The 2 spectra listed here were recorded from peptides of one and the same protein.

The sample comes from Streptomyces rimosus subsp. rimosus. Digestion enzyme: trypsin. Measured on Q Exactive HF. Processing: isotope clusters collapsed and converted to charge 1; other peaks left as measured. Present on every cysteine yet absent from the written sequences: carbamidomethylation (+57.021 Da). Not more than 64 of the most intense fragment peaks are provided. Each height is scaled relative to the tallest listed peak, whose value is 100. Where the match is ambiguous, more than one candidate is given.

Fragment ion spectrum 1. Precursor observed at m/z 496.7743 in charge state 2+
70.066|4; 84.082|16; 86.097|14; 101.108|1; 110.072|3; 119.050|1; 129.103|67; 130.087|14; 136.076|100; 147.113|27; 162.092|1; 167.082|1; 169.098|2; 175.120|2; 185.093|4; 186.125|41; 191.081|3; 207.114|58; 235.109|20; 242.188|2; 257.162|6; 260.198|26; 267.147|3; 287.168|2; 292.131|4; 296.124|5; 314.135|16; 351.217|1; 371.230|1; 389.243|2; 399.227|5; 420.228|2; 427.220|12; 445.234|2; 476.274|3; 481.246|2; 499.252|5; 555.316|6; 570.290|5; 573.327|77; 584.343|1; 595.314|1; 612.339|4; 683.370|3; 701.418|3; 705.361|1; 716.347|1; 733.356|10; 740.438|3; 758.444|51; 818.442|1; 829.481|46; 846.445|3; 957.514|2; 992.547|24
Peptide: YAGKPSELK (prob. 0.99)
Fragment ions: 70.066 (immonium P), 84.082 (immonium K-NH3), 86.097 (immonium L/I), 101.108 (immonium K), 129.103 (y1-H2O), 130.087 (y1-NH3), 136.076 (immonium Y), 147.113 (y1), 167.082 (internal PS-H2O), 185.093 (internal PS), 186.125 (internal GK), 207.114 (a2), 235.109 (b2), 242.188 (y2-H2O), 257.162 (internal AGK), 260.198 (y2), 287.168 (y5++), 292.131 (b3), 296.124 (internal PSE-H2O), 314.135 (internal PSE), 351.217 (y6++), 371.230 (y3-H2O), 389.243 (y3), 420.228 (b4), 427.220 (internal PSEL), 476.274 (y4), 555.316 (y5-H2O), 573.327 (y5), 701.418 (y6), 705.361 (a7), 733.356 (b7), 740.438 (y7-H2O), 758.444 (y7), 818.442 (a8), 829.481 (y8), 846.445 (b8), 992.547 (prec)

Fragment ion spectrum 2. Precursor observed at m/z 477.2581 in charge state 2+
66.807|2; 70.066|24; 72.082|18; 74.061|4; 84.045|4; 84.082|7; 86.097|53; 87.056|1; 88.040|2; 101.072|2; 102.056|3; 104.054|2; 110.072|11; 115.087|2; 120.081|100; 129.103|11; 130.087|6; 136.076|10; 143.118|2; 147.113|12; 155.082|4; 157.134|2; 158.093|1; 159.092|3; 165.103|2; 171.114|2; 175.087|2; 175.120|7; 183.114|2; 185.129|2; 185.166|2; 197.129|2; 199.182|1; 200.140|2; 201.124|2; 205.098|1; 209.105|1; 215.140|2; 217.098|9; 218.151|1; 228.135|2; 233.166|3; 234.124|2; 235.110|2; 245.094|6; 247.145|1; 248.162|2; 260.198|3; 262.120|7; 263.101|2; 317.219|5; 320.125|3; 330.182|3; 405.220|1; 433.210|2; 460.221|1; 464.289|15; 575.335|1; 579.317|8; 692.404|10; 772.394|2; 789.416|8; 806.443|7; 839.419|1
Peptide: FNLDFGLK (prob. 0.99)
Fragment ions: 84.082 (immonium K-NH3), 86.097 (immonium L/I), 87.056 (immonium N), 88.040 (immonium D), 120.081 (immonium F), 129.103 (y1-H2O), 130.087 (y1-NH3), 143.118 (internal GL-CO), 147.113 (y1), 171.114 (internal GL), 200.140 (internal NL-CO), 205.098 (internal FG), 228.135 (internal NL), 234.124 (a2), 245.094 (b2-NH3), 260.198 (y2), 262.120 (b2), 317.219 (y3), 320.125 (internal DFG), 433.210 (internal LDFG), 464.289 (y4), 579.317 (y5), 692.404 (y6), 789.416 (y7-NH3), 806.443 (y7)

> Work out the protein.
Aminopeptidase N (pepN1, A0ABY3YV62).

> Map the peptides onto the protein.
FNLDFGLK (81-88), YAGKPSELK (129-137).

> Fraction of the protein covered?
3% (17 of 505 residues).